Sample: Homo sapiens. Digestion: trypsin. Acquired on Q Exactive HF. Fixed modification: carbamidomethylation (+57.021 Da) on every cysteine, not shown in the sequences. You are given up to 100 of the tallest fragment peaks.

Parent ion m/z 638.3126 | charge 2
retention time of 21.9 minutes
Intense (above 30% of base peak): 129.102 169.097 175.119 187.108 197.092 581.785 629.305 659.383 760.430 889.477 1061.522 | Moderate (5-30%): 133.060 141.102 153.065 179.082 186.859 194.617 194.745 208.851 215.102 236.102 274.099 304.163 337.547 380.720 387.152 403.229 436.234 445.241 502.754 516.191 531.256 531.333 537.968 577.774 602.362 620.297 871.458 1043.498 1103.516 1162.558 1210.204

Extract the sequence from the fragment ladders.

With a charge of 2+, the precursor at m/z 638.3126 amounts to 1274.611 Da as a neutral molecule.

y ions: C-terminus first, starting mass water plus a proton (19.018):
y1 175.119: +156.101 = R
y2 304.163: +129.044 = E
y3 403.229: +99.066 = V
y5 602.362: +199.133 = a gap that may be A + K (this step gives no order)
y6 659.383: +57.021 = G
y7 760.430: +101.047 = T
y8 889.477: +129.047 = E
y10 1061.522: +172.045 = a gap that may be D + G (this step gives no order)
y11 1162.558: +101.036 = T
From the last y ion up to MH+: 113.06 = A with the terminal +42.01

b fragments, read from the N-terminus, starting with one proton (1.007):
b2 215.102: +214.095 = a gap that may be D + V (this step gives no order)
b4 387.152: +172.050 = a gap that may be D + G (this step gives no order)
b5 516.191: +129.039 = E

Reading, N- to C-terminus: (ac)-AT[172.050 Da]ETG[199.133 Da]VER (unresolved stretches are given as masses).

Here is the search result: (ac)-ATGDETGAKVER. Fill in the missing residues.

172.050 Da is GD, whose residues add up to 172.048.
199.133 Da is AK, whose residues add up to 199.132.
Its calculated mass is 1274.610 Da, and the precursor gives 1274.611.

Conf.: probable
Labelled peaks:
  175.119 y1
  304.163 y2
  403.229 y3
  602.362 y5
  659.383 y6
  760.430 y7
  380.720 y7++
  889.477 y8
  445.241 y8++
  502.754 y9++
  1061.522 y10
  1162.558 y11
  581.785 y11++
  215.102 b2
  387.152 b4
  516.191 b5
  871.458 y8-H2O
  436.234 y8-H2O++
  197.092 b2-H2O
  187.108 a2
  629.305 precursor-H2O++